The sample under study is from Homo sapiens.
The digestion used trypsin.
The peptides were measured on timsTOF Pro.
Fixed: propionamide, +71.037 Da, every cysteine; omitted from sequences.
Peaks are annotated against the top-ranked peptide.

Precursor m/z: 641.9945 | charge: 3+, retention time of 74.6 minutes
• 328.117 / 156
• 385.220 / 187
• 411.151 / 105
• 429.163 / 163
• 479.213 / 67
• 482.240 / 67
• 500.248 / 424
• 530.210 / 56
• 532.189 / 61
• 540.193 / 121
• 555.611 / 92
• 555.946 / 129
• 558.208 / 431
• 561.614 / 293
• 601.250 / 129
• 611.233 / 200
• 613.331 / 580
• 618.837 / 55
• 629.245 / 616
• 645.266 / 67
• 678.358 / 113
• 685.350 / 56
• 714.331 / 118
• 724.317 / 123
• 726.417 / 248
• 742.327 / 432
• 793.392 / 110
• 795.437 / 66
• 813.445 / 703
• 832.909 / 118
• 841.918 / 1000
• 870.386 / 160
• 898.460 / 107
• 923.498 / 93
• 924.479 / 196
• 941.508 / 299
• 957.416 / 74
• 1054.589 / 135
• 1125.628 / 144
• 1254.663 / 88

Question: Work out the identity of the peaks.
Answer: 385.220 [y3+ +THK] | 500.248 [y4+ +D] | 613.331 [y5+ +I] | 726.417 [y6+ +L] | 813.445 [y7+ +S] | 941.508 [y8+ +Q] | 1054.589 [y9+ +L] | 1125.628 [y10+ +A] | 1254.663 [y11+ +E] | 678.358 [y12++ +T] | 793.392 [y14++ +DD] | 841.918 [y15++ +P] | 561.614 [y15+++] | 898.460 [y16++ +L] | 870.386 [b9+] | 482.240 [y4-H2O+] | 795.437 [y7-H2O+] | 923.498 [y8-H2O+] | 924.479 [y8-NH3+] | 618.837 [y11-H2O++] | 832.909 [y15-H2O++] | 328.117 [internal-PDD] | 429.163 [internal-PDDT] | 558.208 [internal-PDDTE] | 629.245 [internal-PDDTEA]

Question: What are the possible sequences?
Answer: GALPDDTEALQSLIDTHK (0.99)